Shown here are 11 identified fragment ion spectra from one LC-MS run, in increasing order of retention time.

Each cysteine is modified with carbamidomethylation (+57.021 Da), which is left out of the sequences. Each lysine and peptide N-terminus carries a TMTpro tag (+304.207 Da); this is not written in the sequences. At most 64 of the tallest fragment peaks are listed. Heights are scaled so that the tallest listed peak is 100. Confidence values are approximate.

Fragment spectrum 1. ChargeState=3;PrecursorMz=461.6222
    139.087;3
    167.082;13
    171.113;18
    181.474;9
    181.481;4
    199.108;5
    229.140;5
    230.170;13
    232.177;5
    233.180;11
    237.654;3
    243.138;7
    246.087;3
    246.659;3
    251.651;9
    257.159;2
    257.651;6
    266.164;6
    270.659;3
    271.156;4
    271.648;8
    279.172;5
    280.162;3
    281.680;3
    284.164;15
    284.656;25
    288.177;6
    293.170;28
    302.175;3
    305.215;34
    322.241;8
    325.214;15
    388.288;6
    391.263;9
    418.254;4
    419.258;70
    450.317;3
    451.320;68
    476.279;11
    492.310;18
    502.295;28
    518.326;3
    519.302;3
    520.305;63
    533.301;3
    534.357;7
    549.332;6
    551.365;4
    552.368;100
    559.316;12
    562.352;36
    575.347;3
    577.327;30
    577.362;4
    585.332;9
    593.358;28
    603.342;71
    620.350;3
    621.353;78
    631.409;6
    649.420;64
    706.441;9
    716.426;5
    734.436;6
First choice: NTTIPTK
Conf.: secure, 99%
Assigned peaks: 171.113 = int PT-CO; 199.108 = int PT; 305.215 = intact tag; 325.214 = y3++; 391.263 = a1; 419.258 = b1; 451.320 = y1; 492.310 = a2; 502.295 = b2-H2O; 520.305 = b2; 534.357 = y2-H2O; 552.368 = y2; 593.358 = a3; 603.342 = b3-H2O; 621.353 = b3; 631.409 = y3-H2O; 649.420 = y3; 706.441 = a4; 716.426 = b4-H2O; 734.436 = b4

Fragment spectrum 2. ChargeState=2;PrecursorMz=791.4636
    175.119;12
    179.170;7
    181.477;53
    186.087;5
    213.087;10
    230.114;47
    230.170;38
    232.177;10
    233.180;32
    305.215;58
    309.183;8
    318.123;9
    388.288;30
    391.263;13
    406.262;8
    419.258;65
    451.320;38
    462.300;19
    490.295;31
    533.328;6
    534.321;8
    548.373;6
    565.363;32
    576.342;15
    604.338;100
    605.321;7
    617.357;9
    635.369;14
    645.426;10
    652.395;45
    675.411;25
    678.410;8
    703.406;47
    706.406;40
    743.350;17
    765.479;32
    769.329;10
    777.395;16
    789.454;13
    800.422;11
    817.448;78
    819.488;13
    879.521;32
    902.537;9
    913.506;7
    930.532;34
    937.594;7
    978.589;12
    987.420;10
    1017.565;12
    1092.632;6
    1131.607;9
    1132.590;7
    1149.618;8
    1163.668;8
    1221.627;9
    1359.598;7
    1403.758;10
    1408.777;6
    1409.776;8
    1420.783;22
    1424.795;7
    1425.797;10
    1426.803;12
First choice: NANVNLSNK
Conf.: secure, 99%
Assigned peaks: 186.087 = int AN; 305.215 = intact tag; 391.263 = a1; 419.258 = b1; 451.320 = y1; 462.300 = a2; 490.295 = b2; 565.363 = y2; 576.342 = a3; 604.338 = b3; 635.369 = y3-NH3; 652.395 = y3; 675.411 = a4; 703.406 = b4; 765.479 = y4; 789.454 = a5; 800.422 = b5-NH3; 817.448 = b5; 879.521 = y5; 902.537 = a6; 913.506 = b6-NH3; 930.532 = b6; 978.589 = y6; 1017.565 = b7; 1092.632 = y7; 1131.607 = b8; 1163.668 = y8

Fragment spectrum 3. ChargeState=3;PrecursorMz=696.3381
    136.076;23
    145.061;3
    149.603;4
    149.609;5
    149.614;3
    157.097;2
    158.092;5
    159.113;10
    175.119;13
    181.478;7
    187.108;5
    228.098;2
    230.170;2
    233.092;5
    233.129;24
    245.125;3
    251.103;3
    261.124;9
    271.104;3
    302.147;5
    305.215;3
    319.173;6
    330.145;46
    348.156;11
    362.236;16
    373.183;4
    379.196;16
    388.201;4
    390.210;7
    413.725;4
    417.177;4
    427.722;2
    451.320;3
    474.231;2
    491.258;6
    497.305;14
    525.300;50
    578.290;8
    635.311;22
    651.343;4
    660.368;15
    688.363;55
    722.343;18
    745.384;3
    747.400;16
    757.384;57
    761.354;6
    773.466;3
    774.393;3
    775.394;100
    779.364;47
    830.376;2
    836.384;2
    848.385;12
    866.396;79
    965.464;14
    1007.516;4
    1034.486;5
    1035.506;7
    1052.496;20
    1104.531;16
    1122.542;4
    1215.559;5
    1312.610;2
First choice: GYYSPYSVSGSGSTAGSR
Conf.: secure, 99%
Assigned peaks: 136.076 = immonium Y; 145.061 = int SG; 158.092 = y1-NH3; 159.113 = int SV-CO; 175.119 = y1; 187.108 = int SV; 233.092 = int YS-H2O; 233.129 = int PY-CO; 245.125 = y2-NH3; 251.103 = int YS; 261.124 = int PY; 302.147 = y3-NH3; 305.215 = intact tag; 319.173 = y3; 330.145 = int YSP-H2O; 348.156 = int YSP; 362.236 = b1; 373.183 = y4-NH3; 390.210 = y4; 474.231 = y5-NH3; 491.258 = y5; 497.305 = a2; 525.300 = b2; 578.290 = y6; 635.311 = y7; 660.368 = a3; 688.363 = b3; 722.343 = y8; 747.400 = a4; 757.384 = b4-H2O; 761.354 = y9-H2O; 775.394 = b4; 779.364 = y9; 848.385 = y10-H2O; 866.396 = y10; 965.464 = y11; 1007.516 = a6; 1034.486 = y12-H2O; 1035.506 = b6; 1052.496 = y12; 1104.531 = b7-H2O; 1122.542 = b7; 1215.559 = y13; 1312.610 = y14

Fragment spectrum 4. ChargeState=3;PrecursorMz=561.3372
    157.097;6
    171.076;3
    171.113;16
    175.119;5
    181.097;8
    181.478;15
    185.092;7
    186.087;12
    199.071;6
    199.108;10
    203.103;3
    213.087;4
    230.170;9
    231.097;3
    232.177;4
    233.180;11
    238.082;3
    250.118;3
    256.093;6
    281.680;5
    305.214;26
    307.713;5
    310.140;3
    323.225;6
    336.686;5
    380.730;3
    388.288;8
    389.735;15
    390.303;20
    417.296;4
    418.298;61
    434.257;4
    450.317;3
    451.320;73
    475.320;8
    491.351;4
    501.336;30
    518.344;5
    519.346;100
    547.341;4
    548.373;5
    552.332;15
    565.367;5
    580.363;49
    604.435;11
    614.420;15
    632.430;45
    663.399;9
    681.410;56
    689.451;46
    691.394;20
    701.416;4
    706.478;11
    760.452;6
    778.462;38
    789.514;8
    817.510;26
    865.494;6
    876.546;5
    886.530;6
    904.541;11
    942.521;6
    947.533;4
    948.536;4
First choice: ITIGQSPTEK
Conf.: secure, 99%
Assigned peaks: 157.097 = int SP-CO; 171.113 = int IG; 181.097 = int PT-H2O; 185.092 = int SP; 186.087 = int GQ; 199.108 = int PT; 203.103 = int TE-CO; 213.087 = int TE-H2O; 231.097 = int TE; 281.680 = y2-H2O++; 305.214 = intact tag; 380.730 = y4-H2O++; 389.735 = y4++; 390.303 = a1; 418.298 = b1; 451.320 = y1; 491.351 = a2; 501.336 = b2-H2O; 519.346 = b2; 580.363 = y2; 604.435 = a3; 614.420 = b3-H2O; 632.430 = b3; 663.399 = y3-H2O; 681.410 = y3; 689.451 = b4; 760.452 = y4-H2O; 778.462 = y4; 789.514 = a5; 817.510 = b5; 865.494 = y5; 876.546 = a6; 886.530 = b6-H2O; 904.541 = b6

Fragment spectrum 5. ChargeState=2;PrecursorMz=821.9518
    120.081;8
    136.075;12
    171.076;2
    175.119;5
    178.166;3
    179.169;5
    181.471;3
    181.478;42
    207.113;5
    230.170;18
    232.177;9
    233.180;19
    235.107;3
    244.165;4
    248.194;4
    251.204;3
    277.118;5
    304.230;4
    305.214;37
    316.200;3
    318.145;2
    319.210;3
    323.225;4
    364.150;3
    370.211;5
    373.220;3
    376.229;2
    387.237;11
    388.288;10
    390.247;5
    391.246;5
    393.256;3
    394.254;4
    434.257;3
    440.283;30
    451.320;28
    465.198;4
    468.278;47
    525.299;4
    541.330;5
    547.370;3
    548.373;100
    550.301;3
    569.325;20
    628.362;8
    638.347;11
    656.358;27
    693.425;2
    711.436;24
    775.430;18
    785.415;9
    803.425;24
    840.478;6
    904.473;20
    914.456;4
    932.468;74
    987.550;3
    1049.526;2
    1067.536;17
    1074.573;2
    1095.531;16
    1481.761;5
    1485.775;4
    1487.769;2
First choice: YTSFEYPK
Conf.: secure, 99%
Assigned peaks: 120.081 = immonium F; 136.075 = immonium Y; 207.113 = int SF-CO; 235.107 = int SF; 277.118 = int FE; 305.214 = intact tag; 364.150 = int SFE; 440.283 = a1; 451.320 = y1; 465.198 = int TSFE; 468.278 = b1; 541.330 = a2; 548.373 = y2; 569.325 = b2; 628.362 = a3; 638.347 = b3-H2O; 656.358 = b3; 693.425 = y3-H2O; 711.436 = y3; 775.430 = a4; 785.415 = b4-H2O; 803.425 = b4; 840.478 = y4; 904.473 = a5; 914.456 = b5-H2O; 932.468 = b5; 987.550 = y5; 1067.536 = a6; 1074.573 = y6; 1095.531 = b6

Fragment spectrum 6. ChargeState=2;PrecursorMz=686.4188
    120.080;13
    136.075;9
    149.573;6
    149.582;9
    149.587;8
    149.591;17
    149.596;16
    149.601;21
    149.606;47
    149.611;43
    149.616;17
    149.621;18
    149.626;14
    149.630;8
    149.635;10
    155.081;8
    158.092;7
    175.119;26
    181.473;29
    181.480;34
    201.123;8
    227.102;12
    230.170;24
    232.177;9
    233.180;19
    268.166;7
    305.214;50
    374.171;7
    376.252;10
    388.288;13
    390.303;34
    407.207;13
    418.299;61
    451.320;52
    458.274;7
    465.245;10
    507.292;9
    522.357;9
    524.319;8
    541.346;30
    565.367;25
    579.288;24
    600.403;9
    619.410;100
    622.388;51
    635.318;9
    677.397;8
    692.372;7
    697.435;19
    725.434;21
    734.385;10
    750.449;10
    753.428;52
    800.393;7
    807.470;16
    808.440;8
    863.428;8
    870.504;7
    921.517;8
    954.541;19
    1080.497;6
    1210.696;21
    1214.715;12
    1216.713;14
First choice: LFGMPAK
Conf.: secure, 99%
Assigned peaks: 120.080 = immonium F; 305.214 = intact tag; 390.303 = a1; 418.299 = b1; 451.320 = y1; 522.357 = y2; 565.367 = b2; 619.410 = y3; 622.388 = b3; 725.434 = a4; 750.449 = y4; 753.428 = b4; 807.470 = y5; 921.517 = b6; 954.541 = y6

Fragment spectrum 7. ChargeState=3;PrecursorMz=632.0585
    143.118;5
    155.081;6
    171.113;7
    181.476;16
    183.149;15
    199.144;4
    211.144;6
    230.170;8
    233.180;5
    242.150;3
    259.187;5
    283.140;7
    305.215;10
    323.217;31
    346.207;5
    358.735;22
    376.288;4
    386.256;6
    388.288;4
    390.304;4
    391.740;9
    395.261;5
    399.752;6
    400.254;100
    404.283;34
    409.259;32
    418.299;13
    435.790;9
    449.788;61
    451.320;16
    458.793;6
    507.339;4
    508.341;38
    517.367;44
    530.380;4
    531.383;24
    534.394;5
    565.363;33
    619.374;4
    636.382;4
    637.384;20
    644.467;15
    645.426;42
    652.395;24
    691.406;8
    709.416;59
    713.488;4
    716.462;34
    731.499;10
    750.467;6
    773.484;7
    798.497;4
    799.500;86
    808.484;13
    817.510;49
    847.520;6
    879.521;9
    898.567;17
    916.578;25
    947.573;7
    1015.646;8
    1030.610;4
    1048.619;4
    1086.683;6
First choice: VLQATVVAVGSGGK
Conf.: secure, 99%
Assigned peaks: 143.118 = int VA-CO; 171.113 = int VA; 199.144 = int VV; 242.150 = int LQ; 305.215 = intact tag; 346.207 = y5-H2O++; 376.288 = a1; 404.283 = b1; 451.320 = y1; 508.341 = y2; 517.367 = b2; 565.363 = y3; 645.426 = b3; 652.395 = y4; 691.406 = y5-H2O; 709.416 = y5; 716.462 = b4; 799.500 = b5-H2O; 808.484 = y6; 817.510 = b5; 879.521 = y7; 898.567 = b6-H2O; 916.578 = b6; 1015.646 = b7; 1086.683 = b8
Probably co-isolated: LLLSSETPIEGK (3+, m/z 632.38): 531.383 = b2; 637.384 = y3; 644.467 = b3; 731.499 = b4; 750.467 = y4; 847.520 = y5; 947.573 = b6; 1048.619 = b7

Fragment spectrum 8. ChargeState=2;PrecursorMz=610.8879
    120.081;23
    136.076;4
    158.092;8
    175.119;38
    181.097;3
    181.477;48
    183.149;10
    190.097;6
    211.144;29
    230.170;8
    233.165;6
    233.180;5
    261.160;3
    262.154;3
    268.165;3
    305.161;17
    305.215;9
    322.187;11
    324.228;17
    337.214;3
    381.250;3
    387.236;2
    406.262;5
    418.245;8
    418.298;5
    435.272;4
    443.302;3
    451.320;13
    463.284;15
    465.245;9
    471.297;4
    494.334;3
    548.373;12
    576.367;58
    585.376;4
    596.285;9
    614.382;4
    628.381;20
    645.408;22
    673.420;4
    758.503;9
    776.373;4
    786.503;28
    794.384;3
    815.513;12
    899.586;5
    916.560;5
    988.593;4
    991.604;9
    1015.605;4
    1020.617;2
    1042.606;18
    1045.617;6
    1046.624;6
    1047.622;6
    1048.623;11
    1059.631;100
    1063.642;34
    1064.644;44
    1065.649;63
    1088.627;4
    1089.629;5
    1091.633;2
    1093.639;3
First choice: TGLPLIFR
Conf.: secure, 99%
Assigned peaks: 120.081 = immonium F; 158.092 = y1-NH3; 175.119 = y1; 268.165 = int GLP; 305.161 = y2-NH3; 305.215 = intact tag; 322.187 = y2; 324.228 = int LPL; 381.250 = int GLPL; 406.262 = b1; 418.245 = y3-NH3; 435.272 = y3; 463.284 = b2; 471.297 = int PLIF; 548.373 = a3; 576.367 = b3; 628.381 = y5-NH3; 645.408 = y5; 673.420 = b4; 786.503 = b5; 815.513 = y7; 899.586 = b6

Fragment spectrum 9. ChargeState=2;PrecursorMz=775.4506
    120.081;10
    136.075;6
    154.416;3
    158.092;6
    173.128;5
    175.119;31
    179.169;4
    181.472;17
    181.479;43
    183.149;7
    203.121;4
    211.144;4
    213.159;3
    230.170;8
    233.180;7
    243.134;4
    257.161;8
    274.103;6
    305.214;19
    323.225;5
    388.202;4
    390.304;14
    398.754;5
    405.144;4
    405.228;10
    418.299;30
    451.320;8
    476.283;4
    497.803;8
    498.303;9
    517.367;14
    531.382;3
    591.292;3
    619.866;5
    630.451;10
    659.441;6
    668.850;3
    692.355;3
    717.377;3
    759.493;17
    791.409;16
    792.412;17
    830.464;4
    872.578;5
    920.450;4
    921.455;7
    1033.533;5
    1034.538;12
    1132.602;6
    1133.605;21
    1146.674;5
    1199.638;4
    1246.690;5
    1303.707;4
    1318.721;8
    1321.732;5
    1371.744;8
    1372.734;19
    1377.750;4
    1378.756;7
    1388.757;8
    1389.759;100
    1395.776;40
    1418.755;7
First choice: LVLELSGEMVR
Conf.: secure, 99%
Assigned peaks: 158.092 = y1-NH3; 175.119 = y1; 257.161 = y2-NH3; 274.103 = int SGE; 305.214 = intact tag; 388.202 = y3-NH3; 390.304 = a1; 405.144 = int SGEM; 405.228 = y3; 418.299 = b1; 517.367 = b2; 591.292 = y5; 630.451 = b3; 759.493 = b4; 791.409 = y7; 872.578 = b5; 920.450 = y8; 1033.533 = y9; 1132.602 = y10

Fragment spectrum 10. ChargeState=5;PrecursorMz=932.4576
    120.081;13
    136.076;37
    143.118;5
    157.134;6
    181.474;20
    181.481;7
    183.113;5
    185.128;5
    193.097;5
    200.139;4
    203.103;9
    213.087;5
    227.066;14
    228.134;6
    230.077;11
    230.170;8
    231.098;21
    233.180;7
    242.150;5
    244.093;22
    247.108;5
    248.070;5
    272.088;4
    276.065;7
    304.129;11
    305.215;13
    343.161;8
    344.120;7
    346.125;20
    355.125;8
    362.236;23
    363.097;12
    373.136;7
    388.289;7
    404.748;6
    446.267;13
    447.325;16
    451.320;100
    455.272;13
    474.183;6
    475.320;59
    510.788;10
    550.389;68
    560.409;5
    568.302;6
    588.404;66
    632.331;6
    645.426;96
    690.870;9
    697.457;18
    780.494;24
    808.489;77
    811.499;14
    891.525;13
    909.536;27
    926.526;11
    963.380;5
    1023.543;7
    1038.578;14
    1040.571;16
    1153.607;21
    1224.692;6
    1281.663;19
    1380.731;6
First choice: GILGYTEDQVVSCDFNSNSHSSTFDAGAGIALNDNFVK
Conf.: probable, 90%
Assigned peaks: 120.081 = immonium F; 136.076 = immonium Y; 157.134 = int IA-CO; 185.128 = int IA; 200.139 = int QV-CO; 203.103 = int TE-CO; 213.087 = int TE-H2O; 228.134 = int QV; 230.077 = int ND; 231.098 = int TE; 242.150 = int AGI; 244.093 = int DQ; 248.070 = int SC; 276.065 = int CD; 305.215 = intact tag; 343.161 = int DQV; 344.120 = int NDN; 346.125 = int TED; 355.125 = int EDQ-H2O; 362.236 = b1; 363.097 = int SCD; 373.136 = int EDQ; 447.325 = a2; 451.320 = y1; 474.183 = int TEDQ; 475.320 = b2; 550.389 = y2; 560.409 = a3; 588.404 = b3; 645.426 = b4; 697.457 = y3; 780.494 = a5; 808.489 = b5; 811.499 = y4; 891.525 = b6-H2O; 909.536 = b6; 926.526 = y5; 1023.543 = y6-NH3; 1038.578 = b7; 1040.571 = y6; 1153.607 = b8; 1224.692 = y8; 1281.663 = b9; 1380.731 = b10

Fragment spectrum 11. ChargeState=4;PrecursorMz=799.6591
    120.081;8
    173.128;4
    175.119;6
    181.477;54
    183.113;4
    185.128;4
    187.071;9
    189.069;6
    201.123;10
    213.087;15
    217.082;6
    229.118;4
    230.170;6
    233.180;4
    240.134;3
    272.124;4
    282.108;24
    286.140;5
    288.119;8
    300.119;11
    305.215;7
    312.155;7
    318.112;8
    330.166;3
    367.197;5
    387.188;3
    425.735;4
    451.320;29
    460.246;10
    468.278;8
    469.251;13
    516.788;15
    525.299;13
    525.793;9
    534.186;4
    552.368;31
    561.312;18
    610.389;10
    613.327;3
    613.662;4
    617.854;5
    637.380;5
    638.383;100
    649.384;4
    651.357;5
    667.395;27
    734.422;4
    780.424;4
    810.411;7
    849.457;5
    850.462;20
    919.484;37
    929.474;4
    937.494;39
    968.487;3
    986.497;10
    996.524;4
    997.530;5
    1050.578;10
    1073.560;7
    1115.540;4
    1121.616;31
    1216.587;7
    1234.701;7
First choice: YGLPDSLAILSEMGEVTEGMMDTK
Conf.: secure, 99%
Assigned peaks: 173.128 = int SL-CO; 183.113 = int SL-H2O; 185.128 = int LA; 187.071 = int GE; 189.069 = int MG; 201.123 = int SL; 213.087 = int PD; 217.082 = int SE; 229.118 = int EV; 282.108 = int PDS-H2O; 286.140 = int GEV; 288.119 = int TEG; 300.119 = int PDS; 305.215 = intact tag; 312.155 = int LSE-H2O; 318.112 = int EMG; 330.166 = int LSE; 387.188 = int DSLA; 451.320 = y1; 468.278 = b1; 525.299 = b2; 552.368 = y2; 610.389 = a3; 638.383 = b3; 649.384 = y3-H2O; 667.395 = y3; 780.424 = y4-H2O; 850.462 = b5; 919.484 = b6-H2O; 929.474 = y5; 937.494 = b6; 968.487 = y6-H2O; 986.497 = y6; 1050.578 = b7; 1115.540 = y7; 1121.616 = b8; 1216.587 = y8; 1234.701 = b9

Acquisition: Species listed for the study: Homo sapiens and Mus musculus. Conditions of this sample: run type: fraction series; material: hippocampus; tmt channels: wild type and Crbn knockout mice (4 each); fraction: 14. Enzymatic digestion was performed using trypsin. Instrument: Orbitrap Eclipse, HCD.